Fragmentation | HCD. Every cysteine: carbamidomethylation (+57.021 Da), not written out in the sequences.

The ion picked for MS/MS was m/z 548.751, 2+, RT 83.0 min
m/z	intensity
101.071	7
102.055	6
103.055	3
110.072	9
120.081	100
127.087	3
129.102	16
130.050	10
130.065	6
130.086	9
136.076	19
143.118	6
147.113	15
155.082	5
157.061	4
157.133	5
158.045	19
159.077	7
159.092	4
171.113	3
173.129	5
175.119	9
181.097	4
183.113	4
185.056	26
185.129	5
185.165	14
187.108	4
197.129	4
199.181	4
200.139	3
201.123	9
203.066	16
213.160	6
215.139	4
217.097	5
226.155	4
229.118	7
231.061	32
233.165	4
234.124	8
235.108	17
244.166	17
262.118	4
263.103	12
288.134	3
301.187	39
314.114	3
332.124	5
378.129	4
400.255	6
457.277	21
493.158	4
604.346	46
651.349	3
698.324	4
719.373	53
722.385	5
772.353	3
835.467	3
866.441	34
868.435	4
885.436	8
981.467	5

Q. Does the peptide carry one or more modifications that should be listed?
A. Yes, as follows: deamidation on N1.

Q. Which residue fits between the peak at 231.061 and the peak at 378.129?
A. It works out to 147.068, which fits phenylalanine (F) (residue mass 147.068).

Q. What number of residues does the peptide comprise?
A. Length: 10 residues.

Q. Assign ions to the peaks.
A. 147.11 (y(1) +K), 244.17 (y(2) +P), 301.19 (y(3) +G), 400.26 (y(4) +V), 457.28 (y(5) +G), 604.35 (y(6) +F), 719.37 (y(7) +D), 866.44 (y(8) +F), 981.47 (y(9) +D), 231.06 (b(2) +N[+0.9840]D), 378.13 (b(3) +F), 493.16 (b(4) +D), 129.10 (y(1)-H2O), 130.09 (y(1)-NH3), 226.16 (y(2)-H2O), 203.07 (a(2)), 127.09 (internal-GP-CO), 155.08 (internal-GP), 235.11 (internal-DF-CO), 263.10 (internal-DF), 120.08 (imm. F)

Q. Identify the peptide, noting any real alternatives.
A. N[+0.9840]DFDFGVGPK (very strong)

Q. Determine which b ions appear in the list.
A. b2, b3 and b4.

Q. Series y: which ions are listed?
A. y1, y2, y3, y4, y5, y6, y7, y8 and y9.

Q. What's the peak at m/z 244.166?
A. m/z 244.166 is identified as y(2), representing the last 2 residues (PK), charge 1+.